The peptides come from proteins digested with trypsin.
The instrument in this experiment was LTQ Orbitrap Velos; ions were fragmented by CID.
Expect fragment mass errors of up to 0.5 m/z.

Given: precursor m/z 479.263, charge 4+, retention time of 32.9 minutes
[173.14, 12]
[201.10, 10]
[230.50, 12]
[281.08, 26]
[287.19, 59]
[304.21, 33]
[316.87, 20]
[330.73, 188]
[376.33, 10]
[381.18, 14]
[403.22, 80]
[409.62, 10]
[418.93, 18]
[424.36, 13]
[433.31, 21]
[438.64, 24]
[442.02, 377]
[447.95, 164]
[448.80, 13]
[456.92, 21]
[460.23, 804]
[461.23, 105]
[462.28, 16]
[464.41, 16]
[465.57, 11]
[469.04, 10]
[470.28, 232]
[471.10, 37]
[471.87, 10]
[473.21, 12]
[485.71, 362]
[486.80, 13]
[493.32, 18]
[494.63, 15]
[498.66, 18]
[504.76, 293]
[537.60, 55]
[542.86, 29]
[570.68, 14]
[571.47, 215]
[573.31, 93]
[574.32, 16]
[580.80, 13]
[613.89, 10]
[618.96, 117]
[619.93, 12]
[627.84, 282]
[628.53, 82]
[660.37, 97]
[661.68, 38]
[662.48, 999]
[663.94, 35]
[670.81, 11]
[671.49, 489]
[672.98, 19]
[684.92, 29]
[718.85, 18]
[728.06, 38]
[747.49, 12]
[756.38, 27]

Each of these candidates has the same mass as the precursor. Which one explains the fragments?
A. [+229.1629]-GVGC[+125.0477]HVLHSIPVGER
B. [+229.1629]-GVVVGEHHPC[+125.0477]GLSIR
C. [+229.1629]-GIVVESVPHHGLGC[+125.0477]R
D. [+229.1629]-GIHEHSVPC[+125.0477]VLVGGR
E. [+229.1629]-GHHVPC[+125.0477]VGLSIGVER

E, which is [+229.1629]-GHHVPC[+125.0477]VGLSIGVER. Matching the b and y ions to the spectrum gives 13 for A, 9 for B, 14 for C, 8 for D and 25 for E.

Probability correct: 99%
Peak labels:
m/z 281.08: b3++
m/z 304.21: y2
m/z 330.73: b4++ or y6++
m/z 403.22: y3
m/z 447.95: b10+++
m/z 460.23: y4
m/z 461.23: y4 13C
m/z 485.71: b11+++
m/z 504.76: b12+++
m/z 542.86: b7++
m/z 571.47: b8++
m/z 573.31: y5
m/z 574.32: y5 13C
m/z 618.96: b9-H2O++ or y11-H2O++
m/z 627.84: y11++ or b9++
m/z 660.37: y6 or b4
m/z 662.48: b10-H2O++
m/z 671.49: b10++
m/z 728.06: b11++